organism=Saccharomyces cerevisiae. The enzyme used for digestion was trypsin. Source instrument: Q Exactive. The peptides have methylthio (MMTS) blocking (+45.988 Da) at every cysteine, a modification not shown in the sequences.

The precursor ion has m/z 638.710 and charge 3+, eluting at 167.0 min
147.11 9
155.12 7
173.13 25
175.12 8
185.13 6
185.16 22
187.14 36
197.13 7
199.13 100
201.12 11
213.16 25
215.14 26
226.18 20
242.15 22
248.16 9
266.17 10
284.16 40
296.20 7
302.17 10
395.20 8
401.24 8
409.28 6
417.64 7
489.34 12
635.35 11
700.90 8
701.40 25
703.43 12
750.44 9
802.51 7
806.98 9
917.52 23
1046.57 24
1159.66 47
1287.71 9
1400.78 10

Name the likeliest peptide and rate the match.
* LSTLVLQLEDVVDKLTK, 0.99

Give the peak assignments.
| m/z | ion |
|---|---|
| 147.11 | y1 |
| 173.13 | a2 |
| 185.16 | internal LV-CO |
| 187.14 | internal TL-CO |
| 197.13 | internal TL-H2O |
| 201.12 | b2 |
| 213.16 | internal LV |
| 215.14 | internal TL |
| 242.15 | internal LQ |
| 248.16 | y2 |
| 284.16 | b3-H2O |
| 302.17 | b3 |
| 401.24 | internal STLV |
| 489.34 | y4 |
| 635.35 | y11-H2O 2+ |
| 700.90 | y12 2+ |
| 703.43 | y6 |
| 750.44 | y13 2+ |
| 802.51 | y7 |
| 806.98 | y14 2+ |
| 917.52 | y8 |
| 1046.57 | y9 |
| 1159.66 | y10 |
| 1287.71 | y11 |
| 1400.78 | y12 |

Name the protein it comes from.
Coronin-like protein (CRN1, Q06440), residues 614 to 630.